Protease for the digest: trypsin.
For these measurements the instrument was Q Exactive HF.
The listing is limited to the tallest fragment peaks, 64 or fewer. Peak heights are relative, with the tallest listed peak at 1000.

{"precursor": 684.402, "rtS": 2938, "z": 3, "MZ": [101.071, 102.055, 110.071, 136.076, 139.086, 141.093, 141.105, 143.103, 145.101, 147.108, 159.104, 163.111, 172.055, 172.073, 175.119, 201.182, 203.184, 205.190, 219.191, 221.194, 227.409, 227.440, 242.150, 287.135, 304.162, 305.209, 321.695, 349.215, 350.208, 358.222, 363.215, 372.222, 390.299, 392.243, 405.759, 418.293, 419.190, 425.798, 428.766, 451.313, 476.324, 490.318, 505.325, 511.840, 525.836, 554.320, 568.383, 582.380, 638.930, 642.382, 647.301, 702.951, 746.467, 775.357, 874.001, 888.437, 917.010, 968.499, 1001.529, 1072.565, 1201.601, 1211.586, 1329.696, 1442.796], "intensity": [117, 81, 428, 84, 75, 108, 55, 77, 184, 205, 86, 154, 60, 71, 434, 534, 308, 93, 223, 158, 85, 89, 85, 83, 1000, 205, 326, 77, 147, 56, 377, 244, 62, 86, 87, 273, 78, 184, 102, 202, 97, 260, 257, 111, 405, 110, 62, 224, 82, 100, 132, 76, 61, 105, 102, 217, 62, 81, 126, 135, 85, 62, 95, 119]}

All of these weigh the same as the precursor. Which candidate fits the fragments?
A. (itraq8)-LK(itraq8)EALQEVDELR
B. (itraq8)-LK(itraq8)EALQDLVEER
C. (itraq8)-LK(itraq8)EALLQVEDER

It's C: (itraq8)-LK(itraq8)EALLQVEDER. Matching b and y ions: 10 for A, 11 for B and 16 for C.

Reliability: very high, 99%
Peaks accounted for: y2 at 304.16; y1 at 175.12; b4++ at 525.84; b1 at 418.29; b3++ at 490.32; b5++ at 582.38; y7 at 888.44; tag ion at 305.21; b2++ at 425.80; y9 at 1072.57; y5 at 647.30; y8 at 1001.53; imm. Q at 101.07; y6 at 775.36; y10 at 1201.60; y2-NH3 at 287.14; b6++ at 638.93; imm. E at 102.06; y3 at 419.19; b7++ at 702.95; a1 at 390.30; int. K(itraq8)EAL at 746.47